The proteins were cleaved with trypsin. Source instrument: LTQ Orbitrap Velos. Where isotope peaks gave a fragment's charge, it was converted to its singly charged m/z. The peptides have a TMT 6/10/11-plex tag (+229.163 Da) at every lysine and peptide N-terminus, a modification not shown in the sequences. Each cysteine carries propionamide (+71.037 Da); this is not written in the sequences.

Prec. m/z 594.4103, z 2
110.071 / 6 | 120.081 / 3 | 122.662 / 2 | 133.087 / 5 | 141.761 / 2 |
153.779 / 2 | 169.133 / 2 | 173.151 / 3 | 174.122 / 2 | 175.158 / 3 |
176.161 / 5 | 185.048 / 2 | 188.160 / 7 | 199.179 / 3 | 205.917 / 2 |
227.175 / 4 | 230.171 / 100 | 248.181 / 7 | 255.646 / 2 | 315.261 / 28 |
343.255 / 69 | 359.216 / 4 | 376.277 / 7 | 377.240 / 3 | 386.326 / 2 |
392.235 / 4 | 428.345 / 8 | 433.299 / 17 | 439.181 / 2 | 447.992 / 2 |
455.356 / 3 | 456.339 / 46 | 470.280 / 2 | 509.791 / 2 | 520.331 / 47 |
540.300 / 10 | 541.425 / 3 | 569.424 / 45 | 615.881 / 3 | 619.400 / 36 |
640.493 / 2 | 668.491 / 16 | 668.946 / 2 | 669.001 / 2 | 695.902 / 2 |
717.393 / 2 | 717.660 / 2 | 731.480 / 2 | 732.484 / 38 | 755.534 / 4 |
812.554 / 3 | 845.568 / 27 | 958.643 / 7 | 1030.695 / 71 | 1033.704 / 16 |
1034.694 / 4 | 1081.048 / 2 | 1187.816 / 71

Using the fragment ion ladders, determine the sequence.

The precursor ion (m/z 594.4103, charge 2+) has a neutral mass of 1186.806 Da.

Start at 19.018 (water plus a proton) and follow the y series from the C-terminus:
y1 376.277: +357.259 = K(+229.16)
y2 433.299: +57.022 = G
y3 520.331: +87.032 = S
y4 619.400: +99.069 = V
y5 732.484: +113.084 = L/I
y6 845.568: +113.084 = L/I
Remaining mass between the last y ion and MH+: 342.25 = L/I with the terminal +229.16

b series read N-terminus first; origin at a proton (1.007):
b1 343.255: +342.248 = L/I with the terminal +229.16
b2 456.339: +113.084 = L/I
b3 569.424: +113.085 = L/I
b4 668.491: +99.067 = V
b6 812.554: +144.063 = a gap, perhaps G + S
Whole peptide (MH+, less water) minus the last b ion: 357.25 = K(+229.16)

The peptide matched here is LILVSGK; its mass is calculated as 1186.805 Da. Note that the steps do not separate L from I.

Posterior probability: 99%
Ions assigned: 227.175 is internal IL; 230.171 is intact tag; 315.261 is a_1; 343.255 is b_1; 376.277 is y_1; 428.345 is a_2; 433.299 is y_2; 456.339 is b_2; 520.331 is y_3; 541.425 is a_3; 569.424 is b_3; 619.400 is y_4; 668.491 is b_4; 732.484 is y_5; 812.554 is b_6; 845.568 is y_6; 1187.816 is precursor